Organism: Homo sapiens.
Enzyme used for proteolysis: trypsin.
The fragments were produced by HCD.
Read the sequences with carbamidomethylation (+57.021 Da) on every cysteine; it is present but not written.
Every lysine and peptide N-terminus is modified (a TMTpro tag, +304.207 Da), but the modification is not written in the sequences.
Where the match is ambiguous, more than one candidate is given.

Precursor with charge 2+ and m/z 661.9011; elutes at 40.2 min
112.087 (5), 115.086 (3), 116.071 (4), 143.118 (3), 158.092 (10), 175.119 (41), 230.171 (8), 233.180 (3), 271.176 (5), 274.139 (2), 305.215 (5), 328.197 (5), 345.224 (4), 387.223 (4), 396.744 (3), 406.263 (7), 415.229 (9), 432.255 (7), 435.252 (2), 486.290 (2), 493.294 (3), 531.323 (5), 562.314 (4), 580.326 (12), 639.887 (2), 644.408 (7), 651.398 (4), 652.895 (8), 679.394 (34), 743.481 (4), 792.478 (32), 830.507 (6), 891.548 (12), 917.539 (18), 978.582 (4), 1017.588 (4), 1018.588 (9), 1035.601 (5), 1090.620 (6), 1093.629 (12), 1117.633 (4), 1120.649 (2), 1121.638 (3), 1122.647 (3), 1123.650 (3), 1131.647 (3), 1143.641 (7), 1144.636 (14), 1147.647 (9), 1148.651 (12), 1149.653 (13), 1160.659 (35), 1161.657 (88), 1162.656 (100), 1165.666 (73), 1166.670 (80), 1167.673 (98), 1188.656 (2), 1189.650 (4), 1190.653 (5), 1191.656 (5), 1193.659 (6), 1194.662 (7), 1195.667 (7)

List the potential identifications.
TSSVLVSGLR, probability 0.99

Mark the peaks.
y1: 175.12
b4: 679.39
b5: 792.48
y9: 917.54
b3: 580.33
b6: 891.55
y1-NH3: 158.09
y4-NH3: 415.23
parent-H2O²⁺: 652.90
y4: 432.26
y6: 644.41
b1: 406.26
y8: 830.51
y5: 531.32
y3-NH3: 328.20
intact tag: 305.22
y2-NH3: 271.18
b8: 1035.60
imm. R-NH3: 112.09
y3: 345.22
a4: 651.40
int. SSVL: 387.22
b8-H2O: 1017.59
b7: 978.58
y7: 743.48
b3-H2O: 562.31
b2: 493.29
int. SSV: 274.14

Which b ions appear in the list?
b1, b2, b3, b4, b5, b6, b7 and b8.

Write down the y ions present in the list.
y1, y3, y4, y5, y6, y7, y8 and y9.